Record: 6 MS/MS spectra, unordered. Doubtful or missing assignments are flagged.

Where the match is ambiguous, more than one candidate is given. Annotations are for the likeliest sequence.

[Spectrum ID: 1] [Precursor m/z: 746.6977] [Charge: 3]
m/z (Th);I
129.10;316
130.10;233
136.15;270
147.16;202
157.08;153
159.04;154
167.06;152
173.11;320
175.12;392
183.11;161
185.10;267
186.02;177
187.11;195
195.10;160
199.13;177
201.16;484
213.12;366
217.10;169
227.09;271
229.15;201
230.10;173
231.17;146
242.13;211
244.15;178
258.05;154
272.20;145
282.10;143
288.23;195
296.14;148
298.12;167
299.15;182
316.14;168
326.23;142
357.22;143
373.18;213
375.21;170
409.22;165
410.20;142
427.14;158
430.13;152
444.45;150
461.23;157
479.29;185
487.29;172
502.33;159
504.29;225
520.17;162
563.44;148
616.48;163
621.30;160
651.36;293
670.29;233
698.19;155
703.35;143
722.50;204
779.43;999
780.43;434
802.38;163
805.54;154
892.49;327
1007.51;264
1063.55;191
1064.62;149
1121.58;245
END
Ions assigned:
y1	175.12
y2	288.23
y3	375.21
y4	504.29
y5	651.36
y5++	326.23
y6	722.50
y7	779.43
y8	892.49
y9	1007.51
y10	1121.58
b3	299.15
b11++	616.48
y1-H2O	157.08
y3-H2O	357.22
y4-NH3	487.29
y7 iso1	780.43
Plausible peptides:
- QGLKS(ph)PPESLNDLGAFESLR, 0.85
- QGLKSPPES(ph)LNDLGAFESLR, 0.10
Modified residues: phosphorylation on S5
Calculated mass: 2237.0729 Da
Stretches of unproven order: Q1-L3, K4-L10

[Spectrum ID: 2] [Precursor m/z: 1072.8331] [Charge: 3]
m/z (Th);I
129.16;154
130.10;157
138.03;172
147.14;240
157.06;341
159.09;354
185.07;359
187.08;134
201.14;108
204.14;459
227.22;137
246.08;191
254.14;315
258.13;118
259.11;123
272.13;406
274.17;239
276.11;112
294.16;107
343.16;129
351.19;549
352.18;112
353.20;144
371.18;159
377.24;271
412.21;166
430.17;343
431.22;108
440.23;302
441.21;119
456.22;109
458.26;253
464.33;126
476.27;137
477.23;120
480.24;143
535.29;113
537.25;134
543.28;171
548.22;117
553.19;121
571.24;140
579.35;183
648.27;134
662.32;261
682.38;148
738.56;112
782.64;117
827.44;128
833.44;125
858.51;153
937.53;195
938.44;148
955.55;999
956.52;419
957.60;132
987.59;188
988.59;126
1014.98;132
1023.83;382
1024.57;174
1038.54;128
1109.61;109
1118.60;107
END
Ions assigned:
y1	147.14
y2	276.11
y3	377.24
y4	476.27
y6	662.32
y8	858.51
y9	955.55
y13++	682.38
y15++	782.64
b2	185.07
b3	272.13
b4	458.26
b5	571.24
b15++	827.44
y1-H2O	129.16
y1-NH3	130.10
y2-H2O	258.13
y2-NH3	259.11
y9-H2O	937.53
y10-H3PO4	1038.54
y11-H3PO4	1109.61
b3-H2O	254.14
b4-H2O	440.23
a2	157.06
a5	543.28
imm W	159.09
b4-H2O iso1	441.21
y9-H2O iso1	938.44
y9 iso1	956.52
Plausible peptides:
- SPSWISASMTEPLEHAEGVAT(ph)PPVGEVTEK, 0.98
Modified residues: phosphorylation on T21
Calculated mass: 3215.4734 Da
Stretches of unproven order: S1-P2, S6-H15, A16-E17, G18-T21, P23-V24, G25-E26

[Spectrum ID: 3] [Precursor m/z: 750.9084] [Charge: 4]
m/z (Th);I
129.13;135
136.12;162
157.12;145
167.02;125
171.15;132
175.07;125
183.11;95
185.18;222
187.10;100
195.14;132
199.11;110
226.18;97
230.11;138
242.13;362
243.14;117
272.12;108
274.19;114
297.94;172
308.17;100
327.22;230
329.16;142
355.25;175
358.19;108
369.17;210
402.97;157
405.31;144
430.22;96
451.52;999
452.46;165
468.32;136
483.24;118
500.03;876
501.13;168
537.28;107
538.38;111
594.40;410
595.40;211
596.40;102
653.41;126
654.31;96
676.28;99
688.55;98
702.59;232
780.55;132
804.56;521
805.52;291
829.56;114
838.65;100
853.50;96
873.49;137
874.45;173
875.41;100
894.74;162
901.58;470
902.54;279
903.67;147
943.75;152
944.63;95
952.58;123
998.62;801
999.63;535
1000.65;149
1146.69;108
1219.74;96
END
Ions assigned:
y1	175.07
y2	272.12
y3	369.17
y5	594.40
y5++	297.94
y7	804.56
y7++	402.97
y8	901.58
y8++	451.52
y9	998.62
y9++	500.03
b3	242.13
b4	355.25
b5	468.32
b18++	952.58
b6-H3PO4	537.28
b13-H3PO4++	653.41
a4	327.22
a2 or y1-H2O	157.12
b2 or y3++	185.18
y5 iso1	595.40
y7 iso1	805.52
y8 iso1	902.54
y9 iso1	999.63
Plausible peptides:
- SPGLLS(ph)PTFRPGIPSSQTVPPPLPKPPR, 0.50
- SPGLLSPT(ph)FRPGIPSSQTVPPPLPKPPR, 0.15
- SPGLLSPTFRPGIPS(ph)SQTVPPPLPKPPR, 0.15
- SPGLLSPTFRPGIPSS(ph)QTVPPPLPKPPR, 0.10

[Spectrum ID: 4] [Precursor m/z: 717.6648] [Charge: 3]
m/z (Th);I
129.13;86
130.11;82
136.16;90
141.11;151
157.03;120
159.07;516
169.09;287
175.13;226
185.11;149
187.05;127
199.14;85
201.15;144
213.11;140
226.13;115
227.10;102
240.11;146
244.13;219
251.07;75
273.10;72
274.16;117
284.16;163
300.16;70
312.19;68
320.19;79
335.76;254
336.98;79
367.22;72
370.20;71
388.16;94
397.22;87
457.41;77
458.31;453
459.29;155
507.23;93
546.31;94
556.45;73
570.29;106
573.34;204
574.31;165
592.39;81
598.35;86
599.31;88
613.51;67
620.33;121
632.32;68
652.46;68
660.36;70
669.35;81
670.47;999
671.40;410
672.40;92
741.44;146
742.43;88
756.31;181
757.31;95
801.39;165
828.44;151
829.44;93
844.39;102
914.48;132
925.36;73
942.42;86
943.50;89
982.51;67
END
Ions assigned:
y1	175.13
y4	458.31
y5	573.34
y6	670.47
y7	741.44
y8	828.44
y9	942.42
b2	187.05
y3-NH3	370.20
y6-H2O	652.46
b2-H2O	169.09
b6-H2O	669.35
b7-H3PO4	756.31
b9-H3PO4	982.51
b11-H3PO4++	613.51
a2	159.07
a5	546.31
y2 or b3	274.16
imm Y	136.16
y4 iso1	459.29
y6 iso1	671.40
y7 iso1	742.43
b7-H3PO4 iso1	757.31
y8 iso1	829.44
Plausible peptides:
- SVSYHLS(ph)PEENSAPDALVR, 0.95
Modified residues: phosphorylation on S7
Calculated mass: 2149.9681 Da
Stretches of unproven order: S1-V2, S3-E10, A16-V18

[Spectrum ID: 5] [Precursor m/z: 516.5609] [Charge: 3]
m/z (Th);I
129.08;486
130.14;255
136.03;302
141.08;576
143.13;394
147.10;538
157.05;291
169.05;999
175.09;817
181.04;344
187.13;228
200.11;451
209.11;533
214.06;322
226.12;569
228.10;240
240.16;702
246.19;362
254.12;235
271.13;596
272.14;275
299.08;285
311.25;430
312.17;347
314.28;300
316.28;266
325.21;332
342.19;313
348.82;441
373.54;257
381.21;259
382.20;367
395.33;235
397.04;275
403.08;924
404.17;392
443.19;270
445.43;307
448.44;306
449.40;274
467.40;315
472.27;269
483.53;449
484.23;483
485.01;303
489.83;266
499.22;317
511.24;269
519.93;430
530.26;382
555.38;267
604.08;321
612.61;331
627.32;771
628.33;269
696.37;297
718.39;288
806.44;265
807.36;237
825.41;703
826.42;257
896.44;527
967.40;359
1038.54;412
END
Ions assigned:
y1	175.09
y3	443.19
y4	530.26
y5	627.32
y6-H3PO4	696.37
y11-H3PO4++	555.38
y1-H2O or y2++	157.05
y11++ or y12-H3PO4++	604.08
precursor-H3PO4+++	484.23
y5 iso1	628.33
Plausible peptides:
- GSVPAAAAES(ph)PSMHR, 0.99
Modified residues: phosphorylation on S10
Calculated mass: 1546.6599 Da
Stretches of unproven order: G1-S10, M13-H14

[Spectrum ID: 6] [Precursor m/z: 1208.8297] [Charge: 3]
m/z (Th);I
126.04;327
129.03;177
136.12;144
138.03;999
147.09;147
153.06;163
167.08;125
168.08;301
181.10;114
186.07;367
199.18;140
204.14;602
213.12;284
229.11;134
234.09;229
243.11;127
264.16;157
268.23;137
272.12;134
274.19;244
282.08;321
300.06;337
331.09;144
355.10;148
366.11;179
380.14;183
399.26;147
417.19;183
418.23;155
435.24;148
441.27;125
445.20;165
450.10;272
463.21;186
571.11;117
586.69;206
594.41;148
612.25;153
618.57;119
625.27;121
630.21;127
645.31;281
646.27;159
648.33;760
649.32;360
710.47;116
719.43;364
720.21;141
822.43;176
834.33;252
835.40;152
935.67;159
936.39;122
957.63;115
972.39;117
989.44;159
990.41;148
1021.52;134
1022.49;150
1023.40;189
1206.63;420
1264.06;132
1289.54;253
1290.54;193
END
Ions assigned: no ion series assigned
Plausible peptides: none found

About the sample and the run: Derived from Mus musculus. MS/MS acquired on Orbitrap Fusion Lumos. The fragment scans are low resolution (about ±0.5 m/z).